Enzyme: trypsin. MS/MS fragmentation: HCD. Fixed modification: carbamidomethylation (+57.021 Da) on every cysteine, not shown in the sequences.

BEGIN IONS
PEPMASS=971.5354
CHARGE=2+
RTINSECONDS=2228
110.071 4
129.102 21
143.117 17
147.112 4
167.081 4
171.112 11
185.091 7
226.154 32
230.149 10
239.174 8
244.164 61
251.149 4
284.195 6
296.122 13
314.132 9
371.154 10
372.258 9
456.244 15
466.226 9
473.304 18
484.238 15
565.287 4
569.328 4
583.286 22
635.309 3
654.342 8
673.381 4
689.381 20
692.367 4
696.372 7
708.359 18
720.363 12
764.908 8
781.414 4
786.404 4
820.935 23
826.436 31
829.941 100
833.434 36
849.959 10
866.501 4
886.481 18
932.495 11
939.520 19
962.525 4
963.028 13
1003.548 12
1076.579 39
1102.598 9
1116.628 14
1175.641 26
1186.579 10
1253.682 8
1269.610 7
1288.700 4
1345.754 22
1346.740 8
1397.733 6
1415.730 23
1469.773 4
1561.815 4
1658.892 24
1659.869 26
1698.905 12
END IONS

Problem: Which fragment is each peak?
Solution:
147.112 → y1 +K
244.164 → y2 +P
372.258 → y3 +K
473.304 → y4 +T
689.381 → y6 +SE
826.436 → y7 +H
939.520 → y8 +L
1076.579 → y9 +H
1175.641 → y10 +V
1345.754 → y12 +GI
673.381 → y12++
1561.815 → y14 +SE
781.414 → y14++
1658.892 → y15 +P
829.941 → y15++
886.481 → y16++ +L
171.112 → b2 +GL
284.195 → b3 +L
654.342 → b7
866.501 → b9 +IV
1003.548 → b10 +H
1116.628 → b11 +L
1253.682 → b12 +H
1469.773 → b14 +SE
1698.905 → b16 +TK
849.959 → b16++
129.102 → y1-H2O
226.154 → y2-H2O
820.935 → y15-H2O++
143.117 → a2
962.525 → prec-H2O++
963.028 → prec-NH3++
167.081 → int(PS-H2O)
185.091 → int(PS)
230.149 → int(TK)
251.149 → int(HL)
296.122 → int(PSE-H2O)
314.132 → int(PSE)
371.154 → int(PSEG)
456.244 → int(ETKP)
484.238 → int(PSEGI)
110.071 → imm. H

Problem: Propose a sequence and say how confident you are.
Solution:
- GLLPSEGIVHLHSETKPK, near certain, 99%

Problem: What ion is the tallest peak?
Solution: The annotation at m/z 829.941 is y15++, which stands for the last 15 residues (PSEGIVHLHSETKPK), charge 2+.

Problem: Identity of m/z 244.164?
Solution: The m/z 244.164 peak is y2, meaning the last 2 residues (PK), charge 1+.